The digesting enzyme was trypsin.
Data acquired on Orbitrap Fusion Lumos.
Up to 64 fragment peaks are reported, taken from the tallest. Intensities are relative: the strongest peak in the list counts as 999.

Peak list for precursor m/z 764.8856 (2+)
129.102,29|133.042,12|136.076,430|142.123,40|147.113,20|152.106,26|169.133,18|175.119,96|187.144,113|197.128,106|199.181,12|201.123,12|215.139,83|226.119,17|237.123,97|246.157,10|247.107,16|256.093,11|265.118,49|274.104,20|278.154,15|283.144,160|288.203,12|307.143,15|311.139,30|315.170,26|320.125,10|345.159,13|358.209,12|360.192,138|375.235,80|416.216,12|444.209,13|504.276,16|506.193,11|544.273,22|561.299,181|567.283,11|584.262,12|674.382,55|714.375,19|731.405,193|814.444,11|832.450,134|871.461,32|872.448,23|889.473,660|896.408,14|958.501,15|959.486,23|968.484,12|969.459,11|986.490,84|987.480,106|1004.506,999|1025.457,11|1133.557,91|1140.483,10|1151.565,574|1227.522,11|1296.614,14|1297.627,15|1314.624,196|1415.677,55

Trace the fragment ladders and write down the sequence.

For the precursor at m/z 764.8856 in charge state 2+, the neutral mass is 1527.757 Da.

y-ion series, C-terminus onward, starting at 19.018 (water plus a proton):
y1 175.119: +156.101 = R
y2 288.203: +113.084 = L/I
y3 375.235: +87.032 = S
y4 504.276: +129.041 = E
y5 561.299: +57.023 = G
y6 674.382: +113.083 = L/I
y7 731.405: +57.023 = G
y8 832.450: +101.045 = T
y9 889.473: +57.023 = G
y10 1004.506: +115.033 = perhaps D
y11 1151.565: +147.059 = F
y12 1314.624: +163.059 = Y
y13 1415.677: +101.053 = T
Between the last y ion and the whole peptide (MH+): 113.09 = L/I

Combined: LTYF[gap 115.033]GTGLGESLR. These steps give only the mass of each gap. L = Leu or Ile.

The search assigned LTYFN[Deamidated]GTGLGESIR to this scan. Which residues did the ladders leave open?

- N[Deamidated]: calculated 115.027, observed 115.033
Peptide mass: 1527.757 Da (calculated).

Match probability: 0.99
Labelled peaks:
mz,ion
1004.506,y10
889.473,y9
1151.565,y11
136.076,immonium Y
1314.624,y12
731.405,y7
561.299,y5
283.144,int YF-CO
360.192,b3-H2O
832.450,y8
187.144,a2
197.128,b2-H2O
987.480,y10-NH3
237.123,int TY-CO
175.119,y1
1133.557,y11-H2O
986.490,y10-H2O
215.139,b2
375.235,y3
674.382,y6
1415.677,y13
265.118,int TY
871.461,y9-H2O
311.139,int YF
872.448,y9-NH3
544.273,y5-NH3
274.104,int N[Deamidated]GT
714.375,y7-NH3
247.107,int TY-H2O
504.276,y4
1297.627,y12-H2O isotope
1296.614,y12-H2O
358.209,y3-NH3
288.203,y2
201.123,int SI
814.444,y8-H2O
256.093,int N[Deamidated]GT-H2O
567.283,y11-H2O²⁺
320.125,int FN[Deamidated]G